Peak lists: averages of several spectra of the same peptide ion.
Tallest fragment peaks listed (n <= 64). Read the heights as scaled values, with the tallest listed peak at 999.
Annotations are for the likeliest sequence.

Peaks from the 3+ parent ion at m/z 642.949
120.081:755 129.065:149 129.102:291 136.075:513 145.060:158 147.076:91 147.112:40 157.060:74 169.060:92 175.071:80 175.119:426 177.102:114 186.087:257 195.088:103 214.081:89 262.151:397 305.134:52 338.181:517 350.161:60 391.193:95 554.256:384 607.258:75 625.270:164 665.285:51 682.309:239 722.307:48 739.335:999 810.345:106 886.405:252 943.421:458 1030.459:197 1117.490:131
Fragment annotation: {"175.119": "y1 +R", "262.151": "y2 +S", "391.193": "y3 +E", "554.256": "y4 +Y", "739.335": "y6 +GQ", "886.405": "y7 +F", "943.421": "y8 +G", "1030.459": "y9 +S", "1117.490": "y10 +S", "186.087": "b2 +GQ", "625.270": "b7", "810.345": "b9 +GQ", "722.307": "y6-NH3", "169.060": "b2-NH3", "305.134": "b3-H2O", "607.258": "b7-H2O", "145.060": "int GS", "147.076": "int SS-CO", "157.060": "int SS-H2O", "175.071": "int SS", "195.088": "int HG", "120.081": "imm(F)", "136.075": "imm(Y)"}
Match: GQHGTGSGQSSGFGQYESR
Probability: 99%
Modifications: none
Formula: C78H115N27O31
Share of listed intensity explained: 79%
Taxon: Homo sapiens
Order taken from the database: G1-Q2, H3-S7, G8-Q9, G14-Q15

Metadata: Sample from Homo sapiens. Fragmentation type: HCD.